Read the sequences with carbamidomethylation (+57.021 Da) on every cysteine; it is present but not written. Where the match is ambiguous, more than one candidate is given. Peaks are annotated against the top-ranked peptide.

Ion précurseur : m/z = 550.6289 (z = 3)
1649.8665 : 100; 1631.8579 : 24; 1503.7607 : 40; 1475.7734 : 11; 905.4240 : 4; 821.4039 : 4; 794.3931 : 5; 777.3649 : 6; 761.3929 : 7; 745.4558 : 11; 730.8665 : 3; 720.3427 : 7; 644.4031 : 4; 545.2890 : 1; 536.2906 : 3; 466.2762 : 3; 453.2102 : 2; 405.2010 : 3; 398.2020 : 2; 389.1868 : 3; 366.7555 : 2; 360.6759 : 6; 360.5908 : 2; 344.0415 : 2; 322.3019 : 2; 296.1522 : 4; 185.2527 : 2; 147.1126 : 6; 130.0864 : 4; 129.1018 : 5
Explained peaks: precursor = 1649.8665 | b13 = 1503.7607 | y6 = 745.4558 | a13 = 1475.7734 | b6 = 720.3427 | y1 = 147.1126 | b7 = 777.3649 | b6²⁺ = 360.6759 | y1-H2O = 129.1018 | y1-NH3 = 130.0864 | y5 = 644.4031 | b5²⁺ = 296.1522 | b8 = 905.4240 | b3 = 405.2010 | b7²⁺ = 389.1868 | b8²⁺ = 453.2102
Sequences that fit:
* (pyro)-QHRVSEGQTVRLEK - secure
Mods: cyclisation to pyroglutamate on the N-terminus | Mass error: +0.2 ppm | Intensity explained: 78% | Bond coverage: 7 of 13 | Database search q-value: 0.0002

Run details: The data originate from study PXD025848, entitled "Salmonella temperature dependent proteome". The sample comes from Salmonella enterica subsp. enterica serovar Typhimurium str. 14028S. Sample details: strain: 14028s (NCTC 12023); genotype: wild type; material: whole cell lysate; treatment: growth temperature 20 °C; medium: LB medium. Digestion enzyme: trypsin. Instrument = Q Exactive.